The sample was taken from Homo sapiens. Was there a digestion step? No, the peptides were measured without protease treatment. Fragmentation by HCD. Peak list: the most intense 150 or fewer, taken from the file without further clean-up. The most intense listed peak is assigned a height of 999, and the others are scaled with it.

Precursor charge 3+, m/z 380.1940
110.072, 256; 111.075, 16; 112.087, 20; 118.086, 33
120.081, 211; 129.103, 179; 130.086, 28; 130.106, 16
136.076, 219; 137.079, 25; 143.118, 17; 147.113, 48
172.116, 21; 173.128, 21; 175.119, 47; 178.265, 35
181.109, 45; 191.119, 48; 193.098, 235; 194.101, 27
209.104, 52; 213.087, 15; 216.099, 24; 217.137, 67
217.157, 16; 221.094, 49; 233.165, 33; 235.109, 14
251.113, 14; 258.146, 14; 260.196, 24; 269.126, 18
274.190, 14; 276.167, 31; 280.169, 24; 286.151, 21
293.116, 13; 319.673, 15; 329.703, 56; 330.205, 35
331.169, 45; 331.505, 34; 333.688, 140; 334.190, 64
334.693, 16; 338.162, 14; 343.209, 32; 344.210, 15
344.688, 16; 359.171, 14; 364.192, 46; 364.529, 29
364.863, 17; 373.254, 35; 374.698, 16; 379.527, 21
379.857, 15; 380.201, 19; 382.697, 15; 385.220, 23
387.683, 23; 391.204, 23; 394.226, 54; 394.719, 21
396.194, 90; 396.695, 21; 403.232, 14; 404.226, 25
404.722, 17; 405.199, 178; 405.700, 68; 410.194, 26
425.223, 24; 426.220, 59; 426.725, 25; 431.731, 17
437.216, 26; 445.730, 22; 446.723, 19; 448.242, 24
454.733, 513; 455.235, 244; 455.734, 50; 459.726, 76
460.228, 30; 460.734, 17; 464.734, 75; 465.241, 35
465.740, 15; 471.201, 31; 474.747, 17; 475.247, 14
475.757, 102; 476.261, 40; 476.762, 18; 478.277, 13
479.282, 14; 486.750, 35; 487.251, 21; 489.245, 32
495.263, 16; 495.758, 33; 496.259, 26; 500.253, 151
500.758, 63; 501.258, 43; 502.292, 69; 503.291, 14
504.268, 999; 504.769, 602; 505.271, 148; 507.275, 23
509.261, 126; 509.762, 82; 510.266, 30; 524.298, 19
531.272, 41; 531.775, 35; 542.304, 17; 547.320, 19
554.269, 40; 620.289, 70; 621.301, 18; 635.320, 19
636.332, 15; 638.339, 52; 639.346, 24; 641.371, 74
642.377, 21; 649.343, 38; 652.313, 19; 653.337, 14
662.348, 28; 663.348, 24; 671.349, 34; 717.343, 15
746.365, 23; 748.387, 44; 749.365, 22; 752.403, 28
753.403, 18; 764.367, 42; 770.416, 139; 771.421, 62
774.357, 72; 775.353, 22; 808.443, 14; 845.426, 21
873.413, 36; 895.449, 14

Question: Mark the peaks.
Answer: y1 +V = 118.086; y2 +V = 217.157; y3 +R = 373.254; y4 +E = 502.292; y5++ +R = 329.703; y6++ +E = 394.226; y7++ +Y = 475.757; y8++ +G = 504.268; y5-NH3 = 641.371; y6-NH3 = 770.416; y6-H2O++ = 385.220; y8-H2O++ = 495.263; y8-NH3++ = 495.758; immonium R-NH3 = 112.087; immonium Y = 136.076; immonium Y isotope = 137.079; y5++ isotope = 330.205; y7++ isotope = 476.261; y7++ 2nd isotope = 476.762; y8-NH3++ isotope = 496.259; y4 isotope = 503.291; y8++ isotope = 504.769; y8++ 2nd isotope = 505.271; y5-NH3 isotope = 642.377; y6-NH3 isotope = 771.421

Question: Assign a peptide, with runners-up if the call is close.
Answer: {"MGYERERVV": "99%"}

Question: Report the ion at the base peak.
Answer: At m/z 504.268 the ion is y8++, which denotes the last 8 residues (GYERERVV), charge 2+.